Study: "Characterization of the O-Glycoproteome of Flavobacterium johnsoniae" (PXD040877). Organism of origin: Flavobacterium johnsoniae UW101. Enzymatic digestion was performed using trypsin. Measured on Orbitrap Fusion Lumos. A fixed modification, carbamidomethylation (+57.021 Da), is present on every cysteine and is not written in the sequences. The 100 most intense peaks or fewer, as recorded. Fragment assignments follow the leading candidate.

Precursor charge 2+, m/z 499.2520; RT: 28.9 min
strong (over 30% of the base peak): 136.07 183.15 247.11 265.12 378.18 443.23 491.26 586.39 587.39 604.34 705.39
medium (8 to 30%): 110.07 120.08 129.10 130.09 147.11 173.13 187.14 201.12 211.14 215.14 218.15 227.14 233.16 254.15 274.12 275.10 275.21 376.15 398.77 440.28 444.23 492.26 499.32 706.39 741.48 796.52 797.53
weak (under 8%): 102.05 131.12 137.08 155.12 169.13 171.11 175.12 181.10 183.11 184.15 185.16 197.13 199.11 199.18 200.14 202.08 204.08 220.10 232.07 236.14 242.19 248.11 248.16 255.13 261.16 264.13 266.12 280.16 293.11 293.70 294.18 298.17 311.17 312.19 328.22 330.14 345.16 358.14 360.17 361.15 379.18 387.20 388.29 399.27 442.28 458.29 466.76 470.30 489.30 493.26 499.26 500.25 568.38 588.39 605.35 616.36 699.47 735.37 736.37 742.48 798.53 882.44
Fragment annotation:
a(1) 102.05
y(1)-H2O 129.10
y(1)-NH3 130.09
immonium Y 136.07
immonium Y M+1 137.08
y(1) 147.11
y(2)-H2O 200.14
y(2)-NH3 201.12
y(2) 218.15
a(2) 265.12
a(2) M+1 266.12
b(2)-H2O 275.10
b(2) 293.11
internal TIL 328.22
internal LCA 345.16
y(3)-H2O 360.17
y(3)-NH3 361.15
b(3)-H2O 376.15
y(3) 378.18
y(3) M+1 379.18
internal ILC 387.20
y(4) 491.26
y(4) M+1 492.26
precursor 2+ 499.26
y(5) 604.34
y(5) M+1 605.35
y(6) 705.39
y(6) M+1 706.39
Possible identities: {"EYTILCAK": "99%"}
PTMs: only the fixed ones; Molecular formula: C44H72N10O14S; Monoisotopic mass: 996.4950 Da; Mass error: -5.6 ppm; Share of listed intensity explained: 45%; Bonds covered: 6 of 7; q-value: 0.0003; Protein: Oxidoreductase domain protein (Fjoh_1312, A5FKD1); Species: Flavobacterium johnsoniae; Measured neutral mass: 996.489 Da; Residues whose order the peaks leave open: E1-Y2